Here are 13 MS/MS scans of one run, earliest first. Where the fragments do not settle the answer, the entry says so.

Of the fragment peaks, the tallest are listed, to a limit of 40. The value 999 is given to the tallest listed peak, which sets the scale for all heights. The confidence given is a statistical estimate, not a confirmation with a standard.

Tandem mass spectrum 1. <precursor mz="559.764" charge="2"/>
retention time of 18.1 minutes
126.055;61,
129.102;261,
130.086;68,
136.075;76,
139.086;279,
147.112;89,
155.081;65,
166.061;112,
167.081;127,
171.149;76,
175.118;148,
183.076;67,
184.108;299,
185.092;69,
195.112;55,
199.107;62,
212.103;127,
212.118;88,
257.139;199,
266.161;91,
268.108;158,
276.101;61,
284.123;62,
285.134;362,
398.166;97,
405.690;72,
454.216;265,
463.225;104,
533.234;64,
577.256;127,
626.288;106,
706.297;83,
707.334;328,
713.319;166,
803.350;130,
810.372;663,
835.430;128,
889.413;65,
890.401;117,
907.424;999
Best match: [Carbamidomethyl]-GPPPSYGGSSR, medium, 65%
Peak assignments: immonium Y at 136.075, internal-PS-H2O at 167.081, y1 at 175.118, a2 at 184.108, internal-PS at 185.092, internal-PP at 195.112, b2 at 212.103, y8++ at 405.690, y9++ at 454.216, y5 at 463.225, y6 at 626.288, b7 at 713.319, y8 at 810.372, y9-H2O at 889.413, y9-NH3 at 890.401, y9 at 907.424

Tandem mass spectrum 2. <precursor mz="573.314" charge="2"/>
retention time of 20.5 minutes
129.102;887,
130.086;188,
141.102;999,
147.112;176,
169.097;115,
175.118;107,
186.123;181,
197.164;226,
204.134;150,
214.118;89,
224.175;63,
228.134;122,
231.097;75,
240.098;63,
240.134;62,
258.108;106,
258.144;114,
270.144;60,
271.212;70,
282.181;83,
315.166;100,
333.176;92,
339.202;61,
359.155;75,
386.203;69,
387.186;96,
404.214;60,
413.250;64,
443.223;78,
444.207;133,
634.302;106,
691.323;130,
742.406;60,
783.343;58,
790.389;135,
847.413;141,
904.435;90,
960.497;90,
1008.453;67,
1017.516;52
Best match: [Carbamidomethyl]-KLNVTEQEK, medium, 80% or K[Carbamidomethyl]LNVTEQEK, very low, 5%
Too few site-determining ions to place the modification firmly.
Peak assignments under the best match: y1-H2O at 129.102, y1-NH3 at 130.086, y1 at 147.112, b1 at 186.123, y2-H2O at 258.144, a2 at 271.212, b2-NH3 at 282.181, internal-NVT at 315.166, internal-TEQ at 359.155, y3-H2O at 386.203, y3-NH3 at 387.186, y3 at 404.214, b3 at 413.250, internal-NVTE at 444.207, y5 at 634.302, b6 at 742.406, y7 at 847.413, y8 at 960.497

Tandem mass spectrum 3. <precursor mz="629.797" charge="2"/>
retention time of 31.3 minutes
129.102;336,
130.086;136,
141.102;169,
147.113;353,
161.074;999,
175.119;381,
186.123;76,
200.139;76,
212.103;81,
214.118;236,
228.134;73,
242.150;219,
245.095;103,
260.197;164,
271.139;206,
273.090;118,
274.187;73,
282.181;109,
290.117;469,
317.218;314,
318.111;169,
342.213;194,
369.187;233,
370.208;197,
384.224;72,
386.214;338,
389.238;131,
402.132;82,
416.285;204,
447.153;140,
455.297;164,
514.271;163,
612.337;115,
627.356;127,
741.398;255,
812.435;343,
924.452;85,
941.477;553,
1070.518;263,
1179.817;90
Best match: [Carbamidomethyl]-MEEANIQPNR, medium, 75% or M[Carbamidomethyl]EEANIQPNR, very low, 15%
Too few site-determining ions to place the modification firmly.
Peak assignments under the best match: a1 at 161.074, y1 at 175.119, internal-NI-CO at 200.139, internal-PN at 212.103, internal-NI at 228.134, internal-IQ at 242.150, a2 at 290.117, b2 at 318.111, y3-NH3 at 369.187, y3 at 386.214, b3 at 447.153, y4 at 514.271, y5 at 627.356, y6 at 741.398, y7 at 812.435, y8-NH3 at 924.452, y8 at 941.477, y9 at 1070.518

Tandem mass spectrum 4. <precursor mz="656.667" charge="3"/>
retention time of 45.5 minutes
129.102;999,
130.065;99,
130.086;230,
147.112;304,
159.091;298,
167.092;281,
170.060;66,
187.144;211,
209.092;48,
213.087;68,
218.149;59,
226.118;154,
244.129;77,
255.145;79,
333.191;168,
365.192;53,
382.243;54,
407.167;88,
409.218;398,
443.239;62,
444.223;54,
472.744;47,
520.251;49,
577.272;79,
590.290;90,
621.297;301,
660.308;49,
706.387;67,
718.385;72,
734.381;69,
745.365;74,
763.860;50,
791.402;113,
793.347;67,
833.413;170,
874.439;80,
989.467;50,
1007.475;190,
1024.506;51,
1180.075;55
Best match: [Carbamidomethyl]-TLHPDLGTDKDKEQWK, low, 55% or TLH[Carbamidomethyl]PDLGTDKDKEQWK, very low, 20%
Too few site-determining ions to place the modification firmly.
Peak assignments under the best match: y1-H2O at 129.102, y1-NH3 at 130.086, y1 at 147.112, immonium W at 159.091, internal-PD at 213.087, internal-DK at 244.129, y2 at 333.191, b3 at 409.218, y3-H2O at 443.239, y3-NH3 at 444.223, y7-NH3++ at 472.744, y4 at 590.290, b5 at 621.297, a6 at 706.387, y5 at 718.385, b6 at 734.381, b13-H2O++ at 745.365, b7 at 791.402, y6 at 833.413, b8-H2O at 874.439, b9-H2O at 989.467, b9 at 1007.475

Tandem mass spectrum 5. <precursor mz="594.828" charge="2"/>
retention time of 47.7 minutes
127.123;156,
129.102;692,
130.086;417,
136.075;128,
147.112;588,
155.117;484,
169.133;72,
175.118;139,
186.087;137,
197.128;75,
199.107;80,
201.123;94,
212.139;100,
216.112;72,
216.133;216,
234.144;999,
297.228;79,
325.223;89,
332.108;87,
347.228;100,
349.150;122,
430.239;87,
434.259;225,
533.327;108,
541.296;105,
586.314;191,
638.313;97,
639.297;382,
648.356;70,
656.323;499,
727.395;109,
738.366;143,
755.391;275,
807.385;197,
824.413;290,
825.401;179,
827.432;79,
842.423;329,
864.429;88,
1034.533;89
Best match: [Delta:H(2)C(2)]-KGLSEDVSISK, fairly high, 90%
Modified residues: an acetaldehyde adduct on the N-terminus; Theoretical neutral mass: 1187.6398 Da; Bonds covered: 9 of 10
Peak assignments: a1 at 127.123, y1-H2O at 129.102, y1-NH3 at 130.086, y1 at 147.112, b1 at 155.117, internal-LS at 201.123, b2 at 212.139, y2-H2O at 216.133, y2 at 234.144, a3 at 297.228, b3 at 325.223, internal-SED at 332.108, y3 at 347.228, y4 at 434.259, y5 at 533.327, b5 at 541.296, precursor-NH3++ at 586.314, b6-H2O at 638.313, b6-NH3 at 639.297, y6 at 648.356, b6 at 656.323, a7 at 727.395, b7-NH3 at 738.366, b7 at 755.391, b8-H2O at 824.413, b8-NH3 at 825.401, b8 at 842.423, y8 at 864.429, y10 at 1034.533

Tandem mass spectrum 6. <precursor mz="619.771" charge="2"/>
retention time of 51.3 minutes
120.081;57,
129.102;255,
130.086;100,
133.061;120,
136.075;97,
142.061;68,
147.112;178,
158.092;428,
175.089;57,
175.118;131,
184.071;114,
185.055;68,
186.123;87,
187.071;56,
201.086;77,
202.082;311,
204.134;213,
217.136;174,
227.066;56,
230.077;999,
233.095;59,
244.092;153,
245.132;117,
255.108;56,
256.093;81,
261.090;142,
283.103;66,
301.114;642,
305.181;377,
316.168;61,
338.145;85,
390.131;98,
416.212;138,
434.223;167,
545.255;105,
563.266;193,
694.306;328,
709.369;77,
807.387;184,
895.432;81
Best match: [Carbamidomethyl]-GDAMIMEETGK, medium, 70%
Peak assignments: y1-H2O at 129.102, y1-NH3 at 130.086, y1 at 147.112, y2-H2O at 186.123, internal-DA at 187.071, a2 at 202.082, y2 at 204.134, internal-MI-CO at 217.136, b2 at 230.077, internal-ME-CO at 233.095, internal-MI at 245.132, internal-ME at 261.090, b3-H2O at 283.103, b3 at 301.114, y3 at 305.181, internal-AMI at 316.168, internal-MEE at 390.131, y4-H2O at 416.212, y4 at 434.223, y5-H2O at 545.255, y5 at 563.266, y6 at 694.306, y7 at 807.387

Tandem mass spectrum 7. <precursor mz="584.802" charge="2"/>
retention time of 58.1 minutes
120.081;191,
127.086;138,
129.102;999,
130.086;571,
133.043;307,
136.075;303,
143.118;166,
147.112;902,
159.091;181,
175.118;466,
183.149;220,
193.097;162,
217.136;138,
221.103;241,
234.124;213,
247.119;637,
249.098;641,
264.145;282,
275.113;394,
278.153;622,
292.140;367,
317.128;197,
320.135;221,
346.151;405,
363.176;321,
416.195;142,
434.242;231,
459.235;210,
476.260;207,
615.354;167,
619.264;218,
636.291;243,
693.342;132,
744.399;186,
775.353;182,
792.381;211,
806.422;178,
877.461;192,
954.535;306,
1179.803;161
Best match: [Delta:H(2)C(2)]-QHALC[Carbamidomethyl]VGVMK, low, 60%
Peak assignments: a1 at 127.086, y1-H2O at 129.102, y1-NH3 at 130.086, immonium C(cam) at 133.043, y1 at 147.112, a2 at 264.145, b2-NH3 at 275.113, y2 at 278.153, b2 at 292.140, internal-C[Carbamidomethyl]VG at 317.128, b3-NH3 at 346.151, b3 at 363.176, internal-C[Carbamidomethyl]VGV at 416.195, y4 at 434.242, b4-NH3 at 459.235, b4 at 476.260, b5-NH3 at 619.264, b5 at 636.291, y6 at 693.342, b7-NH3 at 775.353, b7 at 792.381, y7 at 806.422, y8 at 877.461

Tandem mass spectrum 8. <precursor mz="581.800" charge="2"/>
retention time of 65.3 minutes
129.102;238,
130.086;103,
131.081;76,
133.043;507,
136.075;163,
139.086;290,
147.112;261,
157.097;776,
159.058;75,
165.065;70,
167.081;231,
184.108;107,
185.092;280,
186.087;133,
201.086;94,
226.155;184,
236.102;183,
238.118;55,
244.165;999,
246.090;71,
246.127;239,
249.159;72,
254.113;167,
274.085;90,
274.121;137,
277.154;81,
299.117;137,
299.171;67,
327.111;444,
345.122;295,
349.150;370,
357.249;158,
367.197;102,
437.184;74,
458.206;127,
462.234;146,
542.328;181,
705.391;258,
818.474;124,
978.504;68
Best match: [Delta:H(2)C(2)]-ASC[Carbamidomethyl]LYGQLPK, fairly high, 90%
Modified residues: an acetaldehyde adduct on the N-terminus and carbamidomethylation on C3; Theoretical neutral mass: 1161.5852 Da; Bonds covered: 7 of 9
Peak assignments: y1-H2O at 129.102, y1-NH3 at 130.086, immonium C(cam) at 133.043, immonium Y at 136.075, y1 at 147.112, a2 at 157.097, b2-H2O at 167.081, b2 at 185.092, internal-GQ at 186.087, y2-H2O at 226.155, y2 at 244.165, internal-C[Carbamidomethyl]L-CO at 246.127, internal-LY-CO at 249.159, internal-C[Carbamidomethyl]L at 274.121, internal-LY at 277.154, internal-GQL at 299.171, b3-H2O at 327.111, b3 at 345.122, internal-YGQ at 349.150, y3 at 357.249, internal-C[Carbamidomethyl]LY at 437.184, b4 at 458.206, internal-LYGQ at 462.234, y5 at 542.328, y6 at 705.391, y7 at 818.474, y8 at 978.504

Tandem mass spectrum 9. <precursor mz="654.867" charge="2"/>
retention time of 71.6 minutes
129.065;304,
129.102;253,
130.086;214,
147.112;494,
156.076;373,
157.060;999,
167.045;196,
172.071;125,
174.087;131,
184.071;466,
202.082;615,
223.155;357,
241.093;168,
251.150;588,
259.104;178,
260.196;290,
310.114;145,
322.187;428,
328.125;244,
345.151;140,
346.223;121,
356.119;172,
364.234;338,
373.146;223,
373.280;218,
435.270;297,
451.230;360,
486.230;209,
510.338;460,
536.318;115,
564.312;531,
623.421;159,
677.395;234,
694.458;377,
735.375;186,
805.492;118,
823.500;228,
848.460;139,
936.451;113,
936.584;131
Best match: [Carbamidomethyl]-GSGNLEAIHIIK, medium, 70%
Peak assignments: y1-H2O at 129.102, y1-NH3 at 130.086, y1 at 147.112, internal-GN at 172.071, a2 at 174.087, b2-H2O at 184.071, b2 at 202.082, internal-IH-CO at 223.155, b3-H2O at 241.093, internal-IH at 251.150, b3 at 259.104, y2 at 260.196, internal-AIH at 322.187, a4 at 345.151, b4-NH3 at 356.119, internal-IHI at 364.234, b4 at 373.146, y3 at 373.280, internal-AIHI at 435.270, internal-EAIH at 451.230, b5 at 486.230, y4 at 510.338, y5 at 623.421, y6 at 694.458, y7-H2O at 805.492, y7 at 823.500, b9 at 936.451, y8 at 936.584

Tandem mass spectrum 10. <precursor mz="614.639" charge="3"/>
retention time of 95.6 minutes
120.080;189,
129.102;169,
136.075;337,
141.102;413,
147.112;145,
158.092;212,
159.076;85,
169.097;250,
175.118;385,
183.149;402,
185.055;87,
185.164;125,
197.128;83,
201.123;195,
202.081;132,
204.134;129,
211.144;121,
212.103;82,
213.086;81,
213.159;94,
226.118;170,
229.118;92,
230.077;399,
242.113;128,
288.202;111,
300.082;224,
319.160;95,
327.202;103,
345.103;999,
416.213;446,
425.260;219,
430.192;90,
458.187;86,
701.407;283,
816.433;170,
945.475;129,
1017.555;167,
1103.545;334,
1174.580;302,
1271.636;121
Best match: [Carbamidomethyl]-GDDLLPAGTEDYIHIR, medium, 70%
Peak assignments: immonium Y at 136.075, internal-PA-CO at 141.102, y1-NH3 at 158.092, internal-GT at 159.076, internal-PA at 169.097, y1 at 175.118, internal-LP-CO at 183.149, internal-DL-CO at 201.123, a2 at 202.081, internal-LP at 211.144, internal-PAG at 226.118, internal-DL at 229.118, b2 at 230.077, y2 at 288.202, b3 at 345.103, y3 at 425.260, a4 at 430.192, b4 at 458.187, y5 at 701.407, y6 at 816.433, y7 at 945.475, y9 at 1103.545, y10 at 1174.580, y11 at 1271.636

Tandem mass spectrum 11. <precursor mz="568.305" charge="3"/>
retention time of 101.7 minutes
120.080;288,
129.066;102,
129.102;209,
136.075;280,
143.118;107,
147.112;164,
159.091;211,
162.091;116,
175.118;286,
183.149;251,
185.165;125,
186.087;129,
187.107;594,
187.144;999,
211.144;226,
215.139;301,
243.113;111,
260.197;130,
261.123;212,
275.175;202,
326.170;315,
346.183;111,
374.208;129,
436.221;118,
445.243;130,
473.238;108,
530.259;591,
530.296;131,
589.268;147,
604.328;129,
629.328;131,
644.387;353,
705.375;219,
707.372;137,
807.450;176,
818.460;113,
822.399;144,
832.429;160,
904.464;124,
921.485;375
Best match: [Delta:H(2)C(2)]-LADFGVAGQLTDTQIK, fairly high, 90%
Modified residues: an acetaldehyde adduct on the N-terminus; Theoretical neutral mass: 1701.8938 Da; Bonds covered: 10 of 15
Peak assignments: immonium F at 120.080, y1-H2O at 129.102, y1 at 147.112, a2 at 183.149, b2 at 211.144, y2 at 260.197, b3 at 326.170, a4 at 445.243, b4 at 473.238, b5 at 530.259, y5 at 604.328, b6 at 629.328, y6 at 705.375, y7 at 818.460

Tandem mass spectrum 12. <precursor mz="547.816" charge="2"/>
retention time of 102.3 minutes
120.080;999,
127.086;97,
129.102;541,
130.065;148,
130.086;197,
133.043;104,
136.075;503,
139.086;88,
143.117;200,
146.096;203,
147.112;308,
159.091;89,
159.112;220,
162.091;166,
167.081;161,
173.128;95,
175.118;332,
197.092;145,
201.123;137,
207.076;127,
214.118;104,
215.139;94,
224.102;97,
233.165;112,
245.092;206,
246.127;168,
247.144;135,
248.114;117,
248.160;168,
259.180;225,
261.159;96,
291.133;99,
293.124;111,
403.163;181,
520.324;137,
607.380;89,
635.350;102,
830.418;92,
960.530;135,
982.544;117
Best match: [Delta:H(2)C(2)]-QSFVFIVTK, low, 40%
Peak assignments: immonium F at 120.080, a1 at 127.086, y1-H2O at 129.102, y1-NH3 at 130.086, y1 at 147.112, a2 at 214.118, b2-H2O at 224.102, y2 at 248.160, y5 at 607.380

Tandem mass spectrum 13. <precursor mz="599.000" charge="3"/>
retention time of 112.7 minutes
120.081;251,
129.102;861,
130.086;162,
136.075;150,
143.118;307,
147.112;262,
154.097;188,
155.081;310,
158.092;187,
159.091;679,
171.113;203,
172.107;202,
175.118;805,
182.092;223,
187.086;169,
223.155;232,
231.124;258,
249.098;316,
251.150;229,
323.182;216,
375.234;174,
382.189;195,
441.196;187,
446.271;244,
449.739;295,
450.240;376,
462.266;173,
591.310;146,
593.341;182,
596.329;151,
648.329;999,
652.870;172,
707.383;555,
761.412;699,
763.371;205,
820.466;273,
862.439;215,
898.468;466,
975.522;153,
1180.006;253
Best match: KH[Carbamidomethyl]PEVDVLINFASLR, medium, 70%
Peak assignments: immonium F at 120.081, y1-NH3 at 158.092, y1 at 175.118, b2 at 323.182, y3 at 375.234, b6++ at 382.189, internal-PEVD at 441.196, y4 at 446.271, y5 at 593.341, y6 at 707.383, b6 at 763.371, y7 at 820.466, b7 at 862.439, b8 at 975.522

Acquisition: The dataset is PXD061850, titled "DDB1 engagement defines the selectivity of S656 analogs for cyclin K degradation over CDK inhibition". The sample was taken from Homo sapiens. Sample details: strain: OCI-AML5; material: cells. Protease: trypsin. Instrument: Q Exactive HF (fragmentation by HCD).